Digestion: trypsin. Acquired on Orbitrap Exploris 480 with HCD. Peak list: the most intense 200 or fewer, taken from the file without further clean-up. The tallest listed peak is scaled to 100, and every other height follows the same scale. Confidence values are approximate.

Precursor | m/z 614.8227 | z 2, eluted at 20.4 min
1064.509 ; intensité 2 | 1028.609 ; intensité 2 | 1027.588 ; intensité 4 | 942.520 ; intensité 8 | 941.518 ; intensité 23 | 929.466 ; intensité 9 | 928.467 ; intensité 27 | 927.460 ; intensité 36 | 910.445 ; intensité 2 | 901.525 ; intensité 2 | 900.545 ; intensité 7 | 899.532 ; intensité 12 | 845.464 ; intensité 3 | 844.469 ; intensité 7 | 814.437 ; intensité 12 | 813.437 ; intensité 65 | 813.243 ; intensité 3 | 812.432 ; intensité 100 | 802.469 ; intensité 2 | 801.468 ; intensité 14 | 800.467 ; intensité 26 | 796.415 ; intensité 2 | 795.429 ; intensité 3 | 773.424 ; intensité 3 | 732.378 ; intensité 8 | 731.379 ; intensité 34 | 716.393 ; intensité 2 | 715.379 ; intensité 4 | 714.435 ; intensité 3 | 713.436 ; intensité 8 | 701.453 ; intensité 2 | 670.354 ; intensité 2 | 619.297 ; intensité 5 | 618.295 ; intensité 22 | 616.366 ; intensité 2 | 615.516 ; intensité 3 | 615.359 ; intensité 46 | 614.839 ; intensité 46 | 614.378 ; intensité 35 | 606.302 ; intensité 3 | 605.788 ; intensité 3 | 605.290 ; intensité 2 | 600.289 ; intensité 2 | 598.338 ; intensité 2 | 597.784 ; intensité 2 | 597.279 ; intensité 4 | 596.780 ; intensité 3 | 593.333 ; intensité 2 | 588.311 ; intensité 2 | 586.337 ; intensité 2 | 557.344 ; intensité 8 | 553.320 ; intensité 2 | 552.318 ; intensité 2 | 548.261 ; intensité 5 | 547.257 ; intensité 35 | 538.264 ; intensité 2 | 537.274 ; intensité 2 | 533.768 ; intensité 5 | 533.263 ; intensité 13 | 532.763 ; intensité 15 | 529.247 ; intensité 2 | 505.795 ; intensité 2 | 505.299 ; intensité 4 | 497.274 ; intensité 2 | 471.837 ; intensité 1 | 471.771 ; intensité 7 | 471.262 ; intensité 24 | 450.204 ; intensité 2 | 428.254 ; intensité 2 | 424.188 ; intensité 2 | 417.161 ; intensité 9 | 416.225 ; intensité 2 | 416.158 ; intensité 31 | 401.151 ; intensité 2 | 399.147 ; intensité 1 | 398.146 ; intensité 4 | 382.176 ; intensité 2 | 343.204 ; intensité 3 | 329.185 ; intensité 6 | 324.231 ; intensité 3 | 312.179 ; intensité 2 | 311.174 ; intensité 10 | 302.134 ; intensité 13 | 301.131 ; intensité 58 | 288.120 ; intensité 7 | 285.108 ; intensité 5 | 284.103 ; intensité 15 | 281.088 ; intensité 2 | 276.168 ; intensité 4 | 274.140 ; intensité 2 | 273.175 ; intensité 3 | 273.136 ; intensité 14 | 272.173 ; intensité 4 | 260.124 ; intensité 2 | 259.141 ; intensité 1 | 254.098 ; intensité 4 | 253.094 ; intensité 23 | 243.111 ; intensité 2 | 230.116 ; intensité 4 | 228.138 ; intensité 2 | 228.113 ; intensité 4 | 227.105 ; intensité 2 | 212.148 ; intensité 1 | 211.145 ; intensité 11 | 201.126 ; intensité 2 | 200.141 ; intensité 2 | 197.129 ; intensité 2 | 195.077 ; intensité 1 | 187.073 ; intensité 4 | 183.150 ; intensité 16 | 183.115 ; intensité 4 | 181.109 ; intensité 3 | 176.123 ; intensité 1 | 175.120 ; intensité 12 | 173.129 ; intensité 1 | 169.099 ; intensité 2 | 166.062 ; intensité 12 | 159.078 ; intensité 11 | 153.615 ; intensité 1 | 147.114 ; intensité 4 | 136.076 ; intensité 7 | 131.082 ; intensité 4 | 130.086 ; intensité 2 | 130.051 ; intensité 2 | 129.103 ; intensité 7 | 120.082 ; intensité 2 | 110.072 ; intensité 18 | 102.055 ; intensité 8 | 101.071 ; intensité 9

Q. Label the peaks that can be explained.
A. 102.055 = E immonium | 129.103 = y1-H2O | 130.086 = y1-NH3 | 131.082 = a2 | 147.114 = y1 | 159.078 = b2 | 260.124 = a3 | 288.120 = b3 | 324.231 = internal PIL | 401.151 = internal PC[Propionamide]E | 450.204 = y3 | 471.262 = y8 2+ | 529.247 = y4-H2O | 547.257 = y4 | 548.261 = y4 isotope | 593.333 = b6-H2O | 600.289 = y5-H2O | 606.302 = parent-NH3 2+ | 618.295 = y5 | 619.297 = y5 isotope | 731.379 = y6 | 732.378 = y6 isotope | 844.469 = y7 | 941.518 = y8 | 942.520 = y8 isotope | 1064.509 = b10-H2O

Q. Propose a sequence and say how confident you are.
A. TGEPILAPC[Propionamide]EK
Estimated probability: 90%
Also possible: n/a
Further peaks fit a co-eluting peptide: VTQVSVGPAITR/2 at m/z 614.36, with 175.120 = y1 | 201.126 = b2 | 276.168 = y2 | 329.185 = b3 | 428.254 = b4 | 557.344 = y5 | 713.436 = y7 | 800.467 = y8 | 899.532 = y9 | 1027.588 = y10